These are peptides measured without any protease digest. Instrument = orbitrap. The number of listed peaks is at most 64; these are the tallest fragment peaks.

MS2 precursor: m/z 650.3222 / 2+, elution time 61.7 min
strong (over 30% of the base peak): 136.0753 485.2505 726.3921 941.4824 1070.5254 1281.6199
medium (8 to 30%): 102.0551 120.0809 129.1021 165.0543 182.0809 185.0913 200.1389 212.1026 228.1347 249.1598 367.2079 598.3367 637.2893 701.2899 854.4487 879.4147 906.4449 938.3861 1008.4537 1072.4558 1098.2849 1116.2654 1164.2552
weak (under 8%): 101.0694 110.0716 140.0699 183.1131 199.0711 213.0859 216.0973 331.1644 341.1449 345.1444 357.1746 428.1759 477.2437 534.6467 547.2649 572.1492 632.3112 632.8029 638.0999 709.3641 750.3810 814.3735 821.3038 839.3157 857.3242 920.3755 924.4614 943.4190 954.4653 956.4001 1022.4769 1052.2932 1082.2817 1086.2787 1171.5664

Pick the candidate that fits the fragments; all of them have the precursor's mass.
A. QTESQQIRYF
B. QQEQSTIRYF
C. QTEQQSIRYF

A (QTESQQIRYF).

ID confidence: 99%
Ion assignments:
a_1	101.07
imm. E	102.06
imm. F	120.08
imm. Y	136.08
b_2-H2O	212.10
b_2-NH3	213.09
int SQ	216.10
a_3	331.16
b_3-H2O	341.14
b_4-H2O	428.18
b_8-H2O 2+	477.24
y_3	485.25
y_4	598.34
y_5-NH3	709.36
y_5	726.39
y_6	854.45
y_7-NH3	924.46
y_7	941.48
b_8-NH3	954.47
y_8	1070.53
y_9	1171.57